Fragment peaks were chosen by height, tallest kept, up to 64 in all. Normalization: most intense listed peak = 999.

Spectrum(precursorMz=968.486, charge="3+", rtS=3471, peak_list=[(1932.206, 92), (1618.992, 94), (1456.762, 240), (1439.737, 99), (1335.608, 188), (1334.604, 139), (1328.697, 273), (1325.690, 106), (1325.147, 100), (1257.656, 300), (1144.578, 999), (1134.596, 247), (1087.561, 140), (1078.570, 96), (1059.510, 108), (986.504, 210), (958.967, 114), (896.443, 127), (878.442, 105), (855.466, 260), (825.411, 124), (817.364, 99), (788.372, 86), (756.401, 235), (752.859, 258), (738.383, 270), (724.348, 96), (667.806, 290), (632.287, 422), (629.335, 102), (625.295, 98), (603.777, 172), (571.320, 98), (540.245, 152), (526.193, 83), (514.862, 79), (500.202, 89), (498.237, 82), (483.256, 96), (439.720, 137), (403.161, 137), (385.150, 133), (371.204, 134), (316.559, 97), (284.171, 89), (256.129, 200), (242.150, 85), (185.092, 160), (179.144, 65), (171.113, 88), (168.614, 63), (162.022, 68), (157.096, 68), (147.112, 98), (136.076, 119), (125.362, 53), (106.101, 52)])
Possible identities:
- SPAPGGGTISAYM(ox)GALGAALGTMVANLSSHK (confidence 75%)
- PSAPGGGTISAYM(ox)GALGAALGTMVANLSSHK (confidence 20%)
Two adjacent residues could be the other way round.
Peak assignments under the best match: 136.076 imm Y; 147.112 y_1; 157.096 a_2; 171.113 internal LG; 185.092 b_2; 242.150 internal GAL; 256.129 b_3; 284.171 y_2; 371.204 y_3; 483.256 internal PGGGTI; 571.320 y_5; 625.295 b_8; 629.335 y_12²⁺; 738.383 b_9; 756.401 y_7; 825.411 b_10; 855.466 y_8; 878.442 b_11-H2O; 896.443 b_11; 986.504 y_9; 1059.510 b_12; 1087.561 y_10; 1144.578 y_11; 1257.656 y_12; 1328.697 y_13; 1334.604 b_15; 1335.608 b_15 iso1; 1439.737 y_15-NH3; 1456.762 y_15

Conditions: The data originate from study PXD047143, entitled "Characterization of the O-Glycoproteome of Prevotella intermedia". Sample origin: Prevotella intermedia ATCC 25611 = DSM 20706. Conditions of this sample: strain: ATCC 25611. Protein cleavage by trypsin. Instrument for these spectra: Orbitrap Fusion Lumos.